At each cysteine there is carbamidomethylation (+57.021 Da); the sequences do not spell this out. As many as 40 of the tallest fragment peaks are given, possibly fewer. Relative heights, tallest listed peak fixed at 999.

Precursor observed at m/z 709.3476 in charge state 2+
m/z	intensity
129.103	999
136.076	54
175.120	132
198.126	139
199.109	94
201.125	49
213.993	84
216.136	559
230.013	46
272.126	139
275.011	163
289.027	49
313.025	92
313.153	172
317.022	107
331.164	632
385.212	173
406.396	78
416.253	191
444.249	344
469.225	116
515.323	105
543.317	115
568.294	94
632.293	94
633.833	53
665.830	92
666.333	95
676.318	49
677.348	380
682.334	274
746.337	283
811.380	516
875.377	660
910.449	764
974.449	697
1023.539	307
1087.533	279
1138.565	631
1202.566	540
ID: SKDIVENYFM[+15.9949]R
Posterior probability: 99%
Also possible: none found
Theoretical neutral mass: 1416.6708 Da; Bonds covered: 9 of 10; From protein: Transcription intermediary factor 1-beta (TRIM28, Q13263); Location: 126-136; Species: Homo sapiens; Stretches of unproven order: F9-M10
Labelled peaks: 136.076: imm(Y), 175.120: y1, 198.126: b2-18, 199.109: b2-17, 216.136: b2, 313.153: b3-18, 331.164: b3, 416.253: a4, 444.249: b4, 469.225: y3, 515.323: a5, 543.317: b5, 568.294: y4-64, 632.293: y4, 633.833: y10-64^2, 665.830: y10^2, 666.333: y10^2 isotope, 677.348: p-64^2, 682.334: y5-64, 746.337: y5, 811.380: y6-64, 875.377: y6, 910.449: y7-64, 974.449: y7, 1023.539: y8-64, 1087.533: y8, 1138.565: y9-64, 1202.566: y9

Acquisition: Sample origin: Homo sapiens. Which fragmentation method? HCD.